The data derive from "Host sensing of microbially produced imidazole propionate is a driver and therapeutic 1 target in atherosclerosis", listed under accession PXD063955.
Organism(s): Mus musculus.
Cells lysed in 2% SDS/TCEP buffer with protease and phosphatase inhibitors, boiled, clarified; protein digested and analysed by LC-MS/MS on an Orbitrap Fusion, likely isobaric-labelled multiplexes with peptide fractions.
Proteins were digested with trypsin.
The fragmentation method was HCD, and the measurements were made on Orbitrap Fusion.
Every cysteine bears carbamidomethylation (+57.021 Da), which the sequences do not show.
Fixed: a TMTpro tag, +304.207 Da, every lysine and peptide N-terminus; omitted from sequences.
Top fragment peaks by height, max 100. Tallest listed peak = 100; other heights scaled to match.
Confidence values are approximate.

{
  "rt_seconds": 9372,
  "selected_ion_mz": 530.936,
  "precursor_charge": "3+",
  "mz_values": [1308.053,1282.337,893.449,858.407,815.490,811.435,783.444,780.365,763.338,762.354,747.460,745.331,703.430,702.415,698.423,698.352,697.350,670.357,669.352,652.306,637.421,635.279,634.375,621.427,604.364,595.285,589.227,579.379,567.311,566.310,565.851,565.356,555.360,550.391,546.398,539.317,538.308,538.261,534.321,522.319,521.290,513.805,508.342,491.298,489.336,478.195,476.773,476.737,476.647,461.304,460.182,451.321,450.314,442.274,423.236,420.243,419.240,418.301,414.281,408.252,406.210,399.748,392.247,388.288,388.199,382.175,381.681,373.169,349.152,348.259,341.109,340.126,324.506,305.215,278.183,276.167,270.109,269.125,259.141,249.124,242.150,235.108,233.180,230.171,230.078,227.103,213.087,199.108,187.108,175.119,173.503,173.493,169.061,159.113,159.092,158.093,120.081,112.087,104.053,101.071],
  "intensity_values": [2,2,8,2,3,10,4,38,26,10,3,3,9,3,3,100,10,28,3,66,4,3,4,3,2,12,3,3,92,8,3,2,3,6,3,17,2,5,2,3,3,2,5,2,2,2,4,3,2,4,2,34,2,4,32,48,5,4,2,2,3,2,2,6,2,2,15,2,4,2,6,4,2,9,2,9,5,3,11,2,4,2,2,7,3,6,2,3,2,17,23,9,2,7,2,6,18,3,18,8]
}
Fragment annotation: 175.119 -> y1 +R; 276.167 -> y2 +T; 423.236 -> y3 +F; 538.261 -> y4 +D; 595.285 -> y5 +G; 652.306 -> y6 +G; 780.365 -> y7 +Q; 893.449 -> y8 +I; 420.243 -> b1 +D; 567.311 -> b2 +F; 698.352 -> b3 +M; 811.435 -> b4 +I; 158.093 -> y1-NH3; 259.141 -> y2-NH3; 406.210 -> y3-NH3; 635.279 -> y6-NH3; 762.354 -> y7-H2O; 763.338 -> y7-NH3; 381.681 -> y7-H2O 2+; 382.175 -> y7-NH3 2+; 392.247 -> a1; 539.317 -> a2; 670.357 -> a3; 783.444 -> a4; 230.078 -> internal GGD; 242.150 -> internal IQ; 249.124 -> internal FT; 101.071 -> imm Q; 104.053 -> imm M; 112.087 -> imm R-NH3; 120.081 -> imm F; 305.215 -> intact tag
First choice: DFMIQGGDFTR (0.99)
Chemical formula: C64[13C]7H108N16[15N]2O21S | Calculated monoisotopic mass: 1589.7833 Da | Intensity explained: 69% | Protein: Peptidyl-prolyl cis-trans isomerase B (Ppib, P24369) | Observed mass: 1589.786 Da